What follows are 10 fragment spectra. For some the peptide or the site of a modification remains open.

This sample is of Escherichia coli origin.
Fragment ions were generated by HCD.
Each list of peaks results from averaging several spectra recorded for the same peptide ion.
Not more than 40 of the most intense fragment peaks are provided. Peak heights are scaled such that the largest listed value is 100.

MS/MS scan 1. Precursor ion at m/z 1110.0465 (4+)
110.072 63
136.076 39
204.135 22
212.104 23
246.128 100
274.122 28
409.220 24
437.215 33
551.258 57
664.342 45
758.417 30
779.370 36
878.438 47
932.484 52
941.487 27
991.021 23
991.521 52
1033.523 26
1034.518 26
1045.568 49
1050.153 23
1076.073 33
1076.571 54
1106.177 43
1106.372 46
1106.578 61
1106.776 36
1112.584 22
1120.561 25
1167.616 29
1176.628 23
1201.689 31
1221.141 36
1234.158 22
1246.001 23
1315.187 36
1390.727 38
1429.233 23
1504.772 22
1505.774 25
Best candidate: C(+57.02)INGITANKEVC(+57.02)EGYVYN(+0.98)SIGIVTYLNPFIGHHNGDIVGK (weak); C(+57.02)IN(+0.98)GITANKEVC(+57.02)EGYVYNSIGIVTYLNPFIGHHNGDIVGK (very weak); C(+57.02)INGITAN(+0.98)KEVC(+57.02)EGYVYNSIGIVTYLNPFIGHHNGDIVGK (very weak); C(+57.02)INGITANKEVC(+57.02)EGYVYNSIGIVTYLN(+0.98)PFIGHHNGDIVGK (very weak)
Localization is not certain.
Labelled peaks, assuming the first:
110.07	H immonium
136.08	Y immonium
204.14	y2
212.10	internal NP
246.13	a2
274.12	b2
932.48	y17-H2O²⁺
941.49	y17²⁺
991.02	y18²⁺
991.52	y18²⁺ iso1
1033.52	y10
1034.52	y10 iso1
1076.07	y20²⁺
1076.57	y20²⁺ iso1
1167.62	y22-NH3²⁺
1315.19	y24²⁺
1390.73	y13
1504.77	y14
1505.77	y14 iso1

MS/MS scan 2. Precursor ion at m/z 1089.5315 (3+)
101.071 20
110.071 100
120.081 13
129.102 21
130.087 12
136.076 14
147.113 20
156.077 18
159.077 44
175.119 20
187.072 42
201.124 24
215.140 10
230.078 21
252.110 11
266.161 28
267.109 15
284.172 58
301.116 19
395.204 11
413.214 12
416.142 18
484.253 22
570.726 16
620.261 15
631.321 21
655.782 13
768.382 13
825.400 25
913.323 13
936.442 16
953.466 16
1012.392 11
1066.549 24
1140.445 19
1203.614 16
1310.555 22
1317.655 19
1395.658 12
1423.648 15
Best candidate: DANDTGSTEVQVALLTAQINHLQGHFAEHK + a sodium ion in place of a proton (+21.982 Da) (site open) (very strong)
Labelled peaks:
101.07	Q immonium
110.07	H immonium
120.08	F immonium
129.10	y1-H2O
130.09	y1-NH3
147.11	y1
159.08	a2
187.07	b2
215.14	internal LT
230.08	internal ND
252.11	internal NH
266.16	y2-H2O
267.11	internal EH
284.17	y2
301.12	b3
395.20	y3-H2O
413.21	y3
416.14	b4
484.25	y4
631.32	y5
768.38	y6
825.40	y7
913.32	b9
936.44	y8-NH3
953.47	y8
1012.39	b10
1066.55	y9
1140.45	b11
1203.61	y10
1310.56	b13
1317.66	y11
1395.66	a14
1423.65	b14

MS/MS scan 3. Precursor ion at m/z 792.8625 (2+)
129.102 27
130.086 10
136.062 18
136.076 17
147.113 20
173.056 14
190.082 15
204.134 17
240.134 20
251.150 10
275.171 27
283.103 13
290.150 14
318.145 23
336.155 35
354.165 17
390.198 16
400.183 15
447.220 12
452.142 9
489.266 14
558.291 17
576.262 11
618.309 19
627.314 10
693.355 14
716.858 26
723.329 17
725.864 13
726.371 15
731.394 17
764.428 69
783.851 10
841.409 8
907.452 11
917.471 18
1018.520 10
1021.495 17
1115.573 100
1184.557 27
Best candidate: DGQVYN(+0.98)IAFENGEK (strong); DGQ(+0.98)VYNIAFENGEK (very weak)
Localization is not certain.
Calculated monoisotopic mass: 1583.7104 Da
Labelled peaks, assuming the first:
129.10	y1-H2O
130.09	y1-NH3
136.08	Y immonium
147.11	y1
173.06	b2
283.10	b3-H2O
400.18	b4
447.22	y4
576.26	y5
723.33	y6
783.85	precursor-H2O²⁺
907.45	y8

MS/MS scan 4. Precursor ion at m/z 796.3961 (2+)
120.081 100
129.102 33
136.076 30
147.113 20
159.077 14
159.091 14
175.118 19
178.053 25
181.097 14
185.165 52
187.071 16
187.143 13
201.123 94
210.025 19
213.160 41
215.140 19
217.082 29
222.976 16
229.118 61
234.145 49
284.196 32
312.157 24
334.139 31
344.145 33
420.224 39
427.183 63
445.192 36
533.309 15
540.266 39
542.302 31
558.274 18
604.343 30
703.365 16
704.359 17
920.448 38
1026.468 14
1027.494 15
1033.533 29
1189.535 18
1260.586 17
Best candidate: DIDTLISN(+0.98)N(+0.98)ALWSK (very strong)
Calculated monoisotopic mass: 1590.7777 Da
Labelled peaks:
129.10	y1-H2O
147.11	y1
159.08	internal N(+0.98)A-CO
159.09	W immonium
187.07	internal N(+0.98)A
187.14	internal TL-CO
201.12	a2
215.14	internal TL
217.08	internal DT
229.12	b2
234.15	y2
344.15	b3
420.22	y3
427.18	b4-H2O
445.19	b4
533.31	y4
540.27	b5-H2O
558.27	b5
604.34	y5

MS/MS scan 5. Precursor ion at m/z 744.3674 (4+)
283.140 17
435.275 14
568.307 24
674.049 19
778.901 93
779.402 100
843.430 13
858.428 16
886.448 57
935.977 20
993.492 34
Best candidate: ATQATLSNAMDVSQPNNWPRVEELFR (weak)
Labelled peaks:
283.14	b3-H2O
435.28	y3
568.31	b6-H2O
778.90	y12²⁺
779.40	y12²⁺ iso1
858.43	b9
886.45	y14²⁺
935.98	y15²⁺
993.49	y16²⁺

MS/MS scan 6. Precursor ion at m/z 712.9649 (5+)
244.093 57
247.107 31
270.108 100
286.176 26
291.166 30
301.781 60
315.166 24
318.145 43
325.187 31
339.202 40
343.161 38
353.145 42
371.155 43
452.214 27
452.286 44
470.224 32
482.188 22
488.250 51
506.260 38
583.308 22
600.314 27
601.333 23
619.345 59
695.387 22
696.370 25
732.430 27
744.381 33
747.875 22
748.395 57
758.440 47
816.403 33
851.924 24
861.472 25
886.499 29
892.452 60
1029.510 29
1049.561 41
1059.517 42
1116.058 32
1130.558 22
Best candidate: AVYTALLEPGDTVLGMNLAHGGHLTHGSPVNFSGK (strong)
Calculated monoisotopic mass: 3559.7882 Da
Labelled peaks:
270.11	internal PGD
286.18	internal TAL
291.17	y3
371.16	internal PGDT
470.22	internal PGDTV
488.25	b5-H2O
506.26	b5
583.31	internal PGDTVL
601.33	b6-H2O
619.35	b6
732.43	b7
744.38	y22³⁺
747.88	y15²⁺
748.40	y7
816.40	y16²⁺
851.92	y17²⁺
861.47	b8
892.45	y9
1029.51	y10
1059.52	y21²⁺
1116.06	y22²⁺

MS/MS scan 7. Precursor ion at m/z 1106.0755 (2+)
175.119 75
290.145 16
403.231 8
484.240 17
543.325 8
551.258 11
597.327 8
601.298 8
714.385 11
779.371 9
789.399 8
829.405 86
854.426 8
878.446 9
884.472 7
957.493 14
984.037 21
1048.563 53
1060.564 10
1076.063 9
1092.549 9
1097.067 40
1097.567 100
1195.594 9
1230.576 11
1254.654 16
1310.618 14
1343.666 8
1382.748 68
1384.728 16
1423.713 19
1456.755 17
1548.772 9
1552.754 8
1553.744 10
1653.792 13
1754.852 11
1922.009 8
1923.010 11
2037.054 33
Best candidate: DESIRLDKPVMLGGPLAEDR (strong)
Calculated monoisotopic mass: 2210.1365 Da
Labelled peaks:
175.12	y1
290.15	y2
601.30	b5
714.39	b6
829.41	b7
957.49	b8
984.04	y18²⁺
1048.56	y19²⁺
1097.07	precursor-H2O²⁺
1097.57	precursor-NH3²⁺
1254.65	y12
1382.75	y13
1922.01	b18
1923.01	b18 iso1
2037.05	b19

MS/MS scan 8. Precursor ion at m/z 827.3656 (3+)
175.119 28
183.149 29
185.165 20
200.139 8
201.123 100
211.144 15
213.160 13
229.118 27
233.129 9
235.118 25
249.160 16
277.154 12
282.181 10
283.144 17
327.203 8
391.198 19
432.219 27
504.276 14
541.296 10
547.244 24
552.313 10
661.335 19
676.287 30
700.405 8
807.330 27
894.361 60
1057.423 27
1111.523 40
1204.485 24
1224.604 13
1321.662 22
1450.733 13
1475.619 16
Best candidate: DIENWPHIN(+0.98)GVFYSMEDQER (strong)
Calculated monoisotopic mass: 2479.0750 Da
Labelled peaks:
175.12	y1
201.12	a2
229.12	b2
235.12	internal PH
432.22	y3
547.24	y4
676.29	y5
807.33	y6
894.36	y7
1057.42	y8
1204.49	y9
1475.62	y12

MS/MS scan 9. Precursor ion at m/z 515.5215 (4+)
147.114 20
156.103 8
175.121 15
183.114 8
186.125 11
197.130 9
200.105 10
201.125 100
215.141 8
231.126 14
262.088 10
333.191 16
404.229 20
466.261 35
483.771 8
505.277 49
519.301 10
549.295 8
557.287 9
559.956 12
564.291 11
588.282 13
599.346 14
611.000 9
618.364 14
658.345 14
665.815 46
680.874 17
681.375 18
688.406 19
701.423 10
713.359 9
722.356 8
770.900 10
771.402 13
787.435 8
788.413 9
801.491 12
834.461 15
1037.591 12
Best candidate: DIGKHFSVN(+0.98)QMINKEAVK (strong)
Calculated monoisotopic mass: 2058.0568 Da
Labelled peaks:
147.11	y1
201.13	a2
549.30	y14³⁺
564.29	b10²⁺
611.00	y16³⁺
681.38	y12²⁺
688.41	y6
801.49	y7

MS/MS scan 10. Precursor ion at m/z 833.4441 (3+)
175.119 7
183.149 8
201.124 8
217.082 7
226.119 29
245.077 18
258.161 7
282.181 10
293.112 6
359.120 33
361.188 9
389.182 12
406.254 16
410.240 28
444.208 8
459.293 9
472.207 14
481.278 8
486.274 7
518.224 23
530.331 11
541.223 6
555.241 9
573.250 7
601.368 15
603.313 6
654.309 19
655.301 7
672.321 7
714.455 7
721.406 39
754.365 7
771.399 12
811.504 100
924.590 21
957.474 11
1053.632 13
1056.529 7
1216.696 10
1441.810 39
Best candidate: DEN(+0.98)ITVVWVPGAYELPLAAGALAK (strong)
Calculated monoisotopic mass: 2497.3104 Da
Labelled peaks:
201.12	y2-NH3
217.08	a2
226.12	internal PGA
245.08	b2
282.18	internal PLA
293.11	internal YE
389.18	internal PGAY
406.25	y9²⁺
410.24	internal PLAAG
459.29	y5
481.28	internal PLAAGA
486.27	internal TVVW
518.22	internal PGAYE
530.33	y6
601.37	y7
655.30	b6-H2O
714.46	y8
721.41	y15²⁺
754.37	b7-H2O
811.50	y9
924.59	y10
1053.63	y11
1216.70	y12
1441.81	y15